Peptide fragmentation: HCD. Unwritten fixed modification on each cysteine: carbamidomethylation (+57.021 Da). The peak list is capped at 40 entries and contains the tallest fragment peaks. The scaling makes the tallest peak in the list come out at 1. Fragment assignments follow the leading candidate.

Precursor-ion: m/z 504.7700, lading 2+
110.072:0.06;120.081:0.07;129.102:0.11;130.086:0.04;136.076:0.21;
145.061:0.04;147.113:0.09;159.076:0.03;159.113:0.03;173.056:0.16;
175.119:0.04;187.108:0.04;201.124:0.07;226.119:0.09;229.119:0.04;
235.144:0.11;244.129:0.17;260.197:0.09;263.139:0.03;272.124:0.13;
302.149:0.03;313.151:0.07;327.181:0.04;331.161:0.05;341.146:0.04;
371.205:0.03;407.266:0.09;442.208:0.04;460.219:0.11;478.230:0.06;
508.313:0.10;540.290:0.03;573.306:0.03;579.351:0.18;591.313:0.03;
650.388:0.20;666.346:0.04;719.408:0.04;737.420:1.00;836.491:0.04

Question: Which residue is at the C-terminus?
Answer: That is lysine (K).

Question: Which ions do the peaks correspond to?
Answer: 120.081: imm F | 129.102: y1-H2O | 130.086: y1-NH3 | 145.061: a2 | 147.113: y1 | 159.076: int SA | 159.113: int VS-CO | 173.056: b2 | 187.108: int VS | 244.129: a3 | 260.197: y2 | 272.124: b3 | 331.161: int SAAT | 341.146: b4-H2O | 407.266: y3 | 508.313: y4 | 579.351: y5 | 650.388: y6 | 719.408: y7-H2O | 737.420: y7 | 836.491: y8

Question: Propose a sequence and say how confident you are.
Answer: DGVSAATFLK (very high)

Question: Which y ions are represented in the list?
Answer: y1, y2, y3, y4, y5, y6, y7 and y8.

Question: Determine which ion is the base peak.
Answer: Ion: y7. m/z: 737.420. Corresponds to the last 7 residues (SAATFLK), charge 1+.

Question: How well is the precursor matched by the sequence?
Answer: The mass error is -3.3 ppm, as the calculated m/z is 504.7717.

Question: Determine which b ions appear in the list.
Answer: b2 and b3.